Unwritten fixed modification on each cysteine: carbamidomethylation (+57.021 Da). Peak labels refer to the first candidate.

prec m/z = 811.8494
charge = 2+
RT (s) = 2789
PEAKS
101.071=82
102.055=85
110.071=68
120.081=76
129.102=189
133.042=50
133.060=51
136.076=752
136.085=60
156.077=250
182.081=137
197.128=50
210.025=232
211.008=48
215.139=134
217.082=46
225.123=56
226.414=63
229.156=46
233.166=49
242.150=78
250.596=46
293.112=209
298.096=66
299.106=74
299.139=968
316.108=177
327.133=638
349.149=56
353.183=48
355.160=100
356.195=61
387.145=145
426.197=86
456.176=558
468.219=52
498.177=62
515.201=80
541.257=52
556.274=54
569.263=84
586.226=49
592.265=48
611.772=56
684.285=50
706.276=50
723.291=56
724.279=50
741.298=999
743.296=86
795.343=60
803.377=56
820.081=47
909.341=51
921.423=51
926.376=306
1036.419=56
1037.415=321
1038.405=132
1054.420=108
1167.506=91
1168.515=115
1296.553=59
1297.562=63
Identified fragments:
  101.071 immonium Q
  102.055 immonium E
  110.071 immonium H
  133.042 immonium C(cam)
  136.076 immonium Y
  156.077 y1
  242.150 internal IQ
  293.112 internal YE
  298.096 y2-H2O
  299.139 a2
  316.108 y2
  327.133 b2
  355.160 internal PEQ
  356.195 internal IQN
  387.145 y3
  426.197 internal APEQ
  456.176 b3
  498.177 y4-NH3
  515.201 y4
  569.263 b4
  586.226 internal PEQAC
  723.291 y6-H2O
  724.279 y6-NH3
  741.298 y6
  909.341 y8-NH3
  926.376 y8
  1036.419 y9-H2O
  1037.415 y9-NH3
  1054.420 y9
  1167.506 y10
  1168.515 y10 isotope
  1296.553 y11
  1297.562 y11 isotope
Proposed peptide: YYEIQNAPEQACH
Conf.: confident, 99%
Not ruled out: none close
Mods: only the fixed ones | Calculated mass: 1621.6831 Da | Backbone bonds with an ion: 9 of 12 | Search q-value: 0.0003 | Protein: 14-3-3 protein gamma (YWHAG, P61981) | Position in protein: 183-195 | Taxon: Homo sapiens | Measured neutral mass: 1621.684 Da

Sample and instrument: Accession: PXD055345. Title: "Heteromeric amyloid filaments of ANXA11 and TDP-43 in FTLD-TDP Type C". The specimen is from Homo sapiens. The protein sample was treated with chymotrypsin for digestion. Instrument: Q Exactive Plus; fragmentation: HCD.